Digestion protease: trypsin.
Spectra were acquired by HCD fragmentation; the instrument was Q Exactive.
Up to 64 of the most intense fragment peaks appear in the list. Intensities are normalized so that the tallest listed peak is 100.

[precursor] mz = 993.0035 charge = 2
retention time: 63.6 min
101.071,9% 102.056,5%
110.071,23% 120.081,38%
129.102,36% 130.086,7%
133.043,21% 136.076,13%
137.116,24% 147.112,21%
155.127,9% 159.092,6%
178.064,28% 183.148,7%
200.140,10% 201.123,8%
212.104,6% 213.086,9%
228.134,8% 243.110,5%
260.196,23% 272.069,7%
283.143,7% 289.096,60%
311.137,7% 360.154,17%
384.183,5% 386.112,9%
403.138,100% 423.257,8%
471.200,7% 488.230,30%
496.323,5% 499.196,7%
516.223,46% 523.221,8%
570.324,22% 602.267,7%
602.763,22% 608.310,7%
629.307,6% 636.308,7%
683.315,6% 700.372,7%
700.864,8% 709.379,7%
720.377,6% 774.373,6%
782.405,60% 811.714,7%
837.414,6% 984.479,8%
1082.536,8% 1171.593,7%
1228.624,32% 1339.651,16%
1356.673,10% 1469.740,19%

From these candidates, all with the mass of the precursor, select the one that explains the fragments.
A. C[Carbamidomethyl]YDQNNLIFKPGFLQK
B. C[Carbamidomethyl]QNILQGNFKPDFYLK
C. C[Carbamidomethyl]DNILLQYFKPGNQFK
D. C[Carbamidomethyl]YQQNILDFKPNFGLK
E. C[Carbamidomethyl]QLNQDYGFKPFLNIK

The answer is B. How many b and y ions match? 1 for A, 11 for B, 1 for C, 2 for D and 4 for E.

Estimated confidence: confident
Fragment matches: 101.071 -> imm Q, 120.081 -> imm F, 129.102 -> y1-H2O, 130.086 -> y1-NH3, 133.043 -> a1, 136.076 -> imm Y, 147.112 -> y1, 200.140 -> NI-CO internal, 213.086 -> PD internal, 228.134 -> NI internal, 243.110 -> QN internal, 260.196 -> y2, 272.069 -> b2-NH3, 283.143 -> FY-CO internal, 289.096 -> b2, 311.137 -> FY internal, 360.154 -> PDF internal, 386.112 -> b3-NH3, 403.138 -> b3, 423.257 -> y3, 488.230 -> a4, 499.196 -> b4-NH3, 516.223 -> b4, 570.324 -> y4, 629.307 -> b5, 782.405 -> y6, 984.479 -> parent-NH3++, 1228.624 -> y10, 1339.651 -> y11-NH3, 1356.673 -> y11